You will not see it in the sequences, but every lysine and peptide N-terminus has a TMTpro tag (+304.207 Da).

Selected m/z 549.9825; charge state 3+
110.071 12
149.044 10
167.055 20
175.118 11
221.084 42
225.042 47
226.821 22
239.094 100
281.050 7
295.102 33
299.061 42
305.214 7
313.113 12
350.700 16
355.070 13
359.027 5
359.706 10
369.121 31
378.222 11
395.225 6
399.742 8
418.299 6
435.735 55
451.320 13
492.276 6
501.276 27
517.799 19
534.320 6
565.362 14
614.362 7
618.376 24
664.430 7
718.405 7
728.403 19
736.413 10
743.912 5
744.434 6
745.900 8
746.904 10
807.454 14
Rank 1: ATGTTAINLPAGTR (0.90)
PTMs: only the fixed ones; Explained intensity: 15%; Cleavages seen: 7 of 13; Protein match: Uncharacterized protein (Bd3026, Q6MIW9); Neutral mass: 1646.926 Da; Order not fixed by the main ion series: A1-G3, P10-T13
Explained peaks:
175.118	y1
501.276	y5
614.362	y6
728.403	y7
534.320	b3
736.413	b5
807.454	b6
718.405	b5-H2O
305.214	cleaved tag

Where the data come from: Biological source: Bdellovibrio bacteriovorus HD100. Recorded for this sample: strain: HD100 and K-12 MG1655; material: cell pellet; genotype: wild type; medium: Ca/HEPES buffer. Digestion: trypsin. The instrument in this experiment was Orbitrap Fusion Lumos.